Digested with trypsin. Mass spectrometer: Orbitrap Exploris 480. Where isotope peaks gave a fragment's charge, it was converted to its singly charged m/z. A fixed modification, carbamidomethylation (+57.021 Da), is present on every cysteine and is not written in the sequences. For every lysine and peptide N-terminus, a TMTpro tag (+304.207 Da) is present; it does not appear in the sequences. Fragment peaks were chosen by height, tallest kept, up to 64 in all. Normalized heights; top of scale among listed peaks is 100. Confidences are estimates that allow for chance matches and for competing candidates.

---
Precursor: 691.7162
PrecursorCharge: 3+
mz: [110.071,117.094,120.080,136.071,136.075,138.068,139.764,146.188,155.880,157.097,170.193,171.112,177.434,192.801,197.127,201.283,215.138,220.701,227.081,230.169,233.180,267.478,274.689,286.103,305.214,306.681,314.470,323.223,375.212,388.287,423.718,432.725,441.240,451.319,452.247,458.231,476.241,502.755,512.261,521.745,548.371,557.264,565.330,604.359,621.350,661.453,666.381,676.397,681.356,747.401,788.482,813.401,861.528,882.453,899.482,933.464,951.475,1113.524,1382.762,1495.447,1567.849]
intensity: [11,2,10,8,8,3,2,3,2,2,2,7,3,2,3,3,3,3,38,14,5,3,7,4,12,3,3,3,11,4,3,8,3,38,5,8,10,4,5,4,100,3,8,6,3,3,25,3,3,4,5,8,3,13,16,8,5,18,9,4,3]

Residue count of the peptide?
Length: 13 residues.

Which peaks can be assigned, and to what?
451.319,y(1)
548.371,y(2)
274.689,y(2)^2
661.453,y(3)
861.528,y(5)
452.247,b(1)
565.330,b(2)
666.381,b(3)
882.453,b(5)
1113.524,b(7)
171.112,internal AV
197.127,internal LT-18
215.138,internal LT
305.214,tag ion

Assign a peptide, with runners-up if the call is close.
M[Oxidation]LTTDCAVAELPK (almost certain, 99%)

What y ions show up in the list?
y1, y2, y3 and y5.